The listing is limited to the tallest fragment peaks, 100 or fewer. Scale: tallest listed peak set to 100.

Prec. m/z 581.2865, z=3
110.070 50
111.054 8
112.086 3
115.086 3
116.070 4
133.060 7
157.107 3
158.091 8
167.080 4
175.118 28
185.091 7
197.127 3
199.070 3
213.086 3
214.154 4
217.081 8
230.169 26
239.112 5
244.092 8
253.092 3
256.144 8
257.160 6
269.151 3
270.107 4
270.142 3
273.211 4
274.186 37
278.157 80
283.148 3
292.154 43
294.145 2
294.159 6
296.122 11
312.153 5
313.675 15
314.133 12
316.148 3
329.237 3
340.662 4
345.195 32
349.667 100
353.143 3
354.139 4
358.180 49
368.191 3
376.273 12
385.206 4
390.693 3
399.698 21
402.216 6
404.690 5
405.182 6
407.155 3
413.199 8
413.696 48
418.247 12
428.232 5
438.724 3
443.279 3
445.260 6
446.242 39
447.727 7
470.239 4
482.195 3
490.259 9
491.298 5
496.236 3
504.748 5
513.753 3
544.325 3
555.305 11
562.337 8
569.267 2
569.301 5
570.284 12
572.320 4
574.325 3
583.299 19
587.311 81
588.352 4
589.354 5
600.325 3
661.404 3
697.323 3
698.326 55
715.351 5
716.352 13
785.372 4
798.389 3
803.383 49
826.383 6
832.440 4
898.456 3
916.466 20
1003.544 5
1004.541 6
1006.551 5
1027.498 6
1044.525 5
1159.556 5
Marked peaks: [(175.12, "y1"), (274.19, "y2"), (490.26, "y4"), (587.31, "y5"), (294.16, "y5 2+"), (716.35, "y6"), (803.38, "y7"), (916.47, "y8"), (1044.53, "y9"), (1159.56, "y10"), (345.20, "b1"), (446.24, "b2"), (583.30, "b3"), (292.15, "b3 2+"), (698.33, "b4"), (349.67, "b4 2+"), (826.38, "b5"), (413.70, "b5 2+"), (470.24, "b6 2+"), (513.75, "b7 2+"), (157.11, "y1-H2O"), (158.09, "y1-NH3"), (257.16, "y2-NH3"), (569.30, "y5-H2O"), (570.28, "y5-NH3"), (785.37, "y7-H2O"), (898.46, "y8-H2O"), (1027.50, "y9-NH3"), (428.23, "b2-H2O"), (283.15, "b3-H2O 2+"), (340.66, "b4-H2O 2+"), (404.69, "b5-H2O 2+"), (405.18, "b5-NH3 2+"), (504.75, "b7-H2O 2+"), (569.27, "b8-H2O 2+"), (418.25, "a2"), (555.31, "a3"), (798.39, "a5"), (167.08, "int PS-H2O"), (185.09, "int PS"), (199.07, "int SE-H2O"), (217.08, "int SE"), (239.11, "int TH"), (244.09, "int DQ"), (253.09, "int HD"), (296.12, "int SEP-H2O"), (314.13, "int SEP"), (316.15, "int SEV"), (354.14, "int THD"), (413.20, "int PSEV"), (482.20, "int THDQ"), (110.07, "H immonium"), (112.09, "R-NH3 immonium"), (230.17, "tag ion")]
Candidate peptides:
- (tmt)-DTHDQLSEPSEVR - very strong, 99%
Calculated monoisotopic mass: 1740.8481 Da
Backbone bonds with an ion: 11 of 12
Observed mass: 1740.838 Da
Order taken from the database: S10-E11

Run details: Cleaved with trypsin. Ions fragmented via HCD.